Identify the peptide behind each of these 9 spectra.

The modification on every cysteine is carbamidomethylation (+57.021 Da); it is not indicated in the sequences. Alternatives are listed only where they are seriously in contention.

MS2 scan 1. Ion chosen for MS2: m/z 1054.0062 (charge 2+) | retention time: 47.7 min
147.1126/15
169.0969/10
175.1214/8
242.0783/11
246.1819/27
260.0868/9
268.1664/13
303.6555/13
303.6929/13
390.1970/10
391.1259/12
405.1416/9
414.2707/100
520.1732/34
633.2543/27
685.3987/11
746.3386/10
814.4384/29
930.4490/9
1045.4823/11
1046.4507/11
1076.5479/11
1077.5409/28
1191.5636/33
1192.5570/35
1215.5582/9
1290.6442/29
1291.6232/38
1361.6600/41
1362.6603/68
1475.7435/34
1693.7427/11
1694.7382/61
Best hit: DSGMELLAVDFDERDPAVK (high)
Marked peaks: 147.11 = y_1; 169.10 = int(PA); 242.08 = b_3-H2O; 246.18 = y_2; 260.09 = b_3; 268.17 = int(PAV); 391.13 = b_4; 405.14 = int(SGME); 414.27 = y_4; 520.17 = b_5; 633.25 = b_6; 685.40 = y_6; 746.34 = b_7; 814.44 = y_7; 1045.48 = parent-NH3++; 1076.55 = y_9; 1191.56 = y_10; 1192.56 = y_10 isotope; 1290.64 = y_11; 1361.66 = y_12; 1362.66 = y_12 isotope; 1693.74 = b_15

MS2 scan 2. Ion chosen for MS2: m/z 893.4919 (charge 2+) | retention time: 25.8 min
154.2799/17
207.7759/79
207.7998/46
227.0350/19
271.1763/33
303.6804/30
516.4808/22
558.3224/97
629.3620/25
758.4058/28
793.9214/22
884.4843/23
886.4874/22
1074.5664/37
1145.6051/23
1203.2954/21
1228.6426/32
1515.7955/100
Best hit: KAAPATTASTASVAPASGVK (fairly high)
Marked peaks: 271.18 = b_3; 558.32 = y_6; 629.36 = y_7; 758.41 = y_17++; 793.92 = y_18++; 884.48 = parent-H2O++; 886.49 = y_10; 1074.57 = y_12; 1145.61 = y_13; 1228.64 = b_14; 1515.80 = y_17

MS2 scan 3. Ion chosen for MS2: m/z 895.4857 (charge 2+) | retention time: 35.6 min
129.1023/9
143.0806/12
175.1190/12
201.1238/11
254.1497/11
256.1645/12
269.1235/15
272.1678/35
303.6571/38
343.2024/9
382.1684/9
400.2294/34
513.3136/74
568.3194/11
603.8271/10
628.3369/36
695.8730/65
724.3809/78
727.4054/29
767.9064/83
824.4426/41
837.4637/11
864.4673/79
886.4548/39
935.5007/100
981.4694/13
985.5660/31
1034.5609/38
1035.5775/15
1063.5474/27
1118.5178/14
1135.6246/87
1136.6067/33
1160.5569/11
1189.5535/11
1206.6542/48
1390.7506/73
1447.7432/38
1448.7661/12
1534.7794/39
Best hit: AALSGPSATVAHVDLGAPR (high)
Marked peaks: 143.08 = b_2; 175.12 = y_1; 201.12 = int(LS); 256.16 = b_3; 272.17 = y_2; 343.20 = b_4; 400.23 = y_4; 513.31 = y_5; 568.32 = y_11++; 603.83 = y_12++; 628.34 = y_6; 695.87 = b_15++; 724.38 = b_16++; 727.41 = y_7; 767.91 = y_16++; 824.44 = y_17++; 864.47 = y_8; 935.50 = y_9; 1034.56 = y_10; 1063.55 = b_12; 1135.62 = y_11; 1206.65 = y_12; 1390.75 = b_15; 1447.74 = b_16; 1534.78 = y_16

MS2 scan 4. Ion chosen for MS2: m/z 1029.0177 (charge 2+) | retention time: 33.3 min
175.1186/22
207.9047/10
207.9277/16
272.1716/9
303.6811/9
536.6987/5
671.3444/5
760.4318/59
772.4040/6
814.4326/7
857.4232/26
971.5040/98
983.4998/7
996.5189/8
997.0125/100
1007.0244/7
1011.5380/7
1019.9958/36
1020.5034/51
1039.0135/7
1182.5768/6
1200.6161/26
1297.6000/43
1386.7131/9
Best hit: DTQLGRGEPVEDSAQVISR (fairly high)
Marked peaks: 175.12 = y_1; 671.34 = b_6; 760.43 = y_7; 857.42 = b_8; 971.50 = y_18++; 1020.00 = parent-H2O++; 1020.50 = parent-NH3++; 1182.58 = b_11; 1200.62 = y_11; 1297.60 = b_12

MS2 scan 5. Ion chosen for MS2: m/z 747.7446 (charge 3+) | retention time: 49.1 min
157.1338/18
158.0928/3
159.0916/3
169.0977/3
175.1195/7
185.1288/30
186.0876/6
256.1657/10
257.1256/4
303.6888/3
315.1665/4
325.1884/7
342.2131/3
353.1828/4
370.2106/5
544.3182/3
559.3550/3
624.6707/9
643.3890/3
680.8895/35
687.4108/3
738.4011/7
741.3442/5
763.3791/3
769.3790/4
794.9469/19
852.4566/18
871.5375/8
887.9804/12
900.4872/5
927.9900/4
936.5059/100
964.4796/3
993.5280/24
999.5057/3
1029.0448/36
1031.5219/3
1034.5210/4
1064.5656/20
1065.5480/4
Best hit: IAANPADLDARFDLAQSLIAR (fairly high)
Marked peaks: 157.13 = a_2; 158.09 = y_1-NH3; 169.10 = int(PA); 175.12 = y_1; 185.13 = b_2; 186.09 = int(AN); 256.17 = b_3; 257.13 = int(AAN); 342.21 = y_3-NH3; 353.18 = b_4-NH3; 370.21 = b_4; 559.36 = y_5; 680.89 = y_12++; 687.41 = y_6; 738.40 = y_13++; 769.38 = b_15-NH3++; 794.95 = y_14++; 852.46 = y_15++; 871.54 = y_8; 887.98 = y_16++; 927.99 = y_17-NH3++; 936.51 = y_17++; 993.53 = y_18++; 1029.04 = y_19++; 1064.57 = y_20++

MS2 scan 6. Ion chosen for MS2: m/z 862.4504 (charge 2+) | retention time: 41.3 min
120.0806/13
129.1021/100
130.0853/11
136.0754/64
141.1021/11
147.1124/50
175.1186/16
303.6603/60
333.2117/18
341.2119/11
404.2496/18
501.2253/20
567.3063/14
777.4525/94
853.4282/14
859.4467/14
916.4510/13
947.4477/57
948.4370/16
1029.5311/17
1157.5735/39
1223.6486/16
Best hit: KAGEDFEGIPIYASVK (fairly high)
Marked peaks: 120.08 = imm(F); 129.10 = y_1-H2O; 130.09 = y_1-NH3; 136.08 = imm(Y); 147.11 = y_1; 333.21 = y_3; 404.25 = y_4; 501.23 = b_5; 567.31 = y_5; 777.45 = y_7; 853.43 = parent-H2O++; 947.45 = b_9; 1157.57 = b_11; 1223.65 = y_11

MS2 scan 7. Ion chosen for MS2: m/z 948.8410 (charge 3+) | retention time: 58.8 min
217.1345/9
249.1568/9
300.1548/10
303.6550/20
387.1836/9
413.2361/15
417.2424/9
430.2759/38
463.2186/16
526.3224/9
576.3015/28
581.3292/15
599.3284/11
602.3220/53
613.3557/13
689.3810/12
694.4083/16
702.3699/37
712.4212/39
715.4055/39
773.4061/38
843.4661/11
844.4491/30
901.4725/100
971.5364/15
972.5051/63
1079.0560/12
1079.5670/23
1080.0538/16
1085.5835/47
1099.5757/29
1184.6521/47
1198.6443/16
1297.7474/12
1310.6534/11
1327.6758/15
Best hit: IYDALILDGSELTLEVQQQLGDGVVR (fairly high)
Marked peaks: 249.16 = a_2; 300.15 = int(DAL); 387.18 = int(GSEL); 413.24 = y_8-H2O++; 430.28 = y_4; 463.22 = b_4; 576.30 = b_5; 602.32 = y_6; 689.38 = b_6; 715.41 = y_7; 843.47 = y_8; 971.54 = y_9; 1099.58 = y_10; 1198.64 = y_11; 1310.65 = y_12-NH3; 1327.68 = y_12
Looks chimeric with: VSLADLIVLAGAAGVEQAAK [z=2] - 417.24 = y_4; 702.37 = y_7; 712.42 = b_7; 773.41 = y_8; 844.45 = y_9; 901.47 = y_10; 972.51 = y_11; 1085.58 = y_12; 1184.65 = y_13; 1297.75 = y_14

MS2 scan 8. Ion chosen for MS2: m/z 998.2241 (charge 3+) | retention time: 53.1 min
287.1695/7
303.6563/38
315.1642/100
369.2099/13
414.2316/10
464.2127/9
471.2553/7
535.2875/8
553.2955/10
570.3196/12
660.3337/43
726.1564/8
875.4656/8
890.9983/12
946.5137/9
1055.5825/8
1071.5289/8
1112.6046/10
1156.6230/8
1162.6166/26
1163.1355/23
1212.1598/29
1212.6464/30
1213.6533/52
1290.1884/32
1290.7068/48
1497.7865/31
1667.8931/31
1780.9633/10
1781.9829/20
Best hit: SNLVGVVTNGTAVLGLGNIGPLASKPVMEGK (fairly high)
Marked peaks: 287.17 = a_3; 315.16 = b_3; 369.21 = int(PLAS); 414.23 = b_4; 464.21 = y_4; 471.26 = b_5; 553.30 = b_6-NH3; 570.32 = b_6; 660.33 = y_6; 875.47 = y_8; 891.00 = y_18++; 1156.62 = y_11; 1162.62 = y_24++; 1212.16 = y_25++; 1212.65 = b_13; 1213.65 = y_12; 1290.19 = y_27++; 1497.79 = y_15; 1667.89 = y_17; 1780.96 = y_18

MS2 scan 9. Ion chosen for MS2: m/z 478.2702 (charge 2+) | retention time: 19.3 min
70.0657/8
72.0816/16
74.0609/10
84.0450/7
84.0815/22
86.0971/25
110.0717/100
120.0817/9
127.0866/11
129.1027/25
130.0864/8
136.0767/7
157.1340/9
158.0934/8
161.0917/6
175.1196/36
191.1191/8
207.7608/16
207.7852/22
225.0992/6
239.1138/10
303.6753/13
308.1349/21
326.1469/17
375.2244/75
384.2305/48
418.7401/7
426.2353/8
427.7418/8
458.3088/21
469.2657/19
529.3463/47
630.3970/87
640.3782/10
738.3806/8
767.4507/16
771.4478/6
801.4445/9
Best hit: TSHTAIVAR (high)
Marked peaks: 72.08 = imm(V); 74.06 = a_1; 86.10 = imm(L/I); 110.07 = imm(H); 158.09 = y_1-NH3; 161.09 = a_2; 175.12 = y_1; 225.10 = int(SH); 239.11 = int(HT); 308.13 = b_3-H2O; 326.15 = b_3; 375.22 = y_7-H2O++; 384.23 = y_7++; 418.74 = y_8-H2O++; 427.74 = y_8++; 458.31 = y_4; 469.27 = parent-H2O++; 529.35 = y_5; 630.40 = y_6; 767.45 = y_7

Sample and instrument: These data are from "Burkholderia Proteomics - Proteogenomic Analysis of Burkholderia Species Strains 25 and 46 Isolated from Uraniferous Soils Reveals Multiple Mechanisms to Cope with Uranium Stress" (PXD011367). In terms of species, the sample is from Burkholderia sp. H5.7(2011). Two Burkholderia strains isolated from uranium-contaminated soil were grown in microcosms with or without uranyl nitrate to study how they cope with uranium stress. Cell proteomes from treated and untreated cultures at day 1, the time of maximum uranium depletion, were compared by label-free shotgun proteomics alongside genome sequencing. Sample details: strain: SRS-46; genome: SAMN08567954; material: cells; treatment: uranyl nitrate; dose: 1000 µM uranium; time: 1 day; medium: 4 M medium with 0.04% yeast extract. The proteins underwent trypsin digestion. Spectrometer: Q Exactive.